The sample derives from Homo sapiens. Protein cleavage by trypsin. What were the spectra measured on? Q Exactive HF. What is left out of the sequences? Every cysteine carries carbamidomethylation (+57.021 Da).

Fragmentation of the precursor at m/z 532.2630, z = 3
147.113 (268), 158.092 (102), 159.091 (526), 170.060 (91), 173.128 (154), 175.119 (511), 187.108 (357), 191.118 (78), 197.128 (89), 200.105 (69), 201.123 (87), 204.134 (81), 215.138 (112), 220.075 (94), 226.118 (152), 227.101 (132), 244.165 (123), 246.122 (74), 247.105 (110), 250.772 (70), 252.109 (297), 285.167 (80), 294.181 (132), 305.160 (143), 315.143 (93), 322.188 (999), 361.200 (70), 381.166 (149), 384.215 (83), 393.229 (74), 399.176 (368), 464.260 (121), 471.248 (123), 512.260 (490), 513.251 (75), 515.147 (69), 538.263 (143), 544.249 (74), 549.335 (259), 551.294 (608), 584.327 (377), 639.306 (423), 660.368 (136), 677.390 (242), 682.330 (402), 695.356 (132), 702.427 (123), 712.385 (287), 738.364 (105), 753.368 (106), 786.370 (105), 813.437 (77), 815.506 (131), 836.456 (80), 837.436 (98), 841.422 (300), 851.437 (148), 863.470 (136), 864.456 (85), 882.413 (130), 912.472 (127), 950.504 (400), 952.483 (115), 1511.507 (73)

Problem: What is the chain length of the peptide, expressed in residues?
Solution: Residue count: 13.

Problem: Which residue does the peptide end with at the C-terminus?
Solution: Arginine, R.

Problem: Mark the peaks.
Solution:
  175.119 y1 +R
  322.188 y2 +F
  538.263 y4 +TD
  639.306 y5 +T
  786.370 y6 +F
  252.109 b2 +HN
  399.176 b3 +F
  512.260 b4 +L
  305.160 b5 2+ +P
  738.364 b6 +E
  158.092 y1-NH3
  381.166 b3-H2O

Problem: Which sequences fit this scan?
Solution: HNFLPEAFTTDFR [high, 99%]

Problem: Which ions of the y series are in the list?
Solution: y1, y2, y4, y5 and y6.

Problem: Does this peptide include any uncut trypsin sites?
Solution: None present.

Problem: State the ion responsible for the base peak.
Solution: At m/z 322.188 the ion is y2, which denotes the last 2 residues (FR), charge 1+.